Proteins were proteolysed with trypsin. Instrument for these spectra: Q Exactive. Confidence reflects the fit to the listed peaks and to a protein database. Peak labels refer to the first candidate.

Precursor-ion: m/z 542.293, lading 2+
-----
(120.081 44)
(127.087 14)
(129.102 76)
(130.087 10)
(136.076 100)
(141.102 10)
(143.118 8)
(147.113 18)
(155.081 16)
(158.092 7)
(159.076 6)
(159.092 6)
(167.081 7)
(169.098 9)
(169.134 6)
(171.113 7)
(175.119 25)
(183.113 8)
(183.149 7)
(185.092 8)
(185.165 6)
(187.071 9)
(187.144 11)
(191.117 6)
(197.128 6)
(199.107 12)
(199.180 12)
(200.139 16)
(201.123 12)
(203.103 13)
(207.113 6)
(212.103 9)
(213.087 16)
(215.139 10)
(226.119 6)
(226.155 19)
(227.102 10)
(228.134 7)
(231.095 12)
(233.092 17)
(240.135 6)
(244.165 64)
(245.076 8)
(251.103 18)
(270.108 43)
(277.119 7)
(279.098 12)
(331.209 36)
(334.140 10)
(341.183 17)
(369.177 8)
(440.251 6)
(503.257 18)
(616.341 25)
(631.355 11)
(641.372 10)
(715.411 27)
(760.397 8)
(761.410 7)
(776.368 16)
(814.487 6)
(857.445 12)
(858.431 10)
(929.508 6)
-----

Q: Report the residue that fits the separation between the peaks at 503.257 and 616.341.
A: The spacing of 113.084 matches leucine or isoleucine (L/I), whose residue mass is 113.084.

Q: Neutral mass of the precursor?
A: By the relation M = (m/z − 1.00728) × 2, M is 1082.571 Da.

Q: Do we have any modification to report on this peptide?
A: No, none to report.

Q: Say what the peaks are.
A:
ion	m/z
y1 +R	175.119
y3 +GV	331.209
y5 +GD	503.257
y6 +I	616.341
y7 +V	715.411
y9 +DV	929.508
b2 +GP	155.081
b3 +D	270.108
b4 +V	369.177
y1-NH3	158.092
a2	127.087
a4	341.183

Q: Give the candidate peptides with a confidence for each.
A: GPDVVIGDGVR
Probability correct: 99%
Other contenders: none close

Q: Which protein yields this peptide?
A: Mannose-1-phosphate guanyltransferase (CC77DRAFT_1061411, A0A177DMZ5, Alternaria alternata), residues 634 to 644; it is shared, with other genes numbering 1.

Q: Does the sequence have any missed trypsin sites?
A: Zero.

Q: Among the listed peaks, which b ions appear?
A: b2, b3 and b4.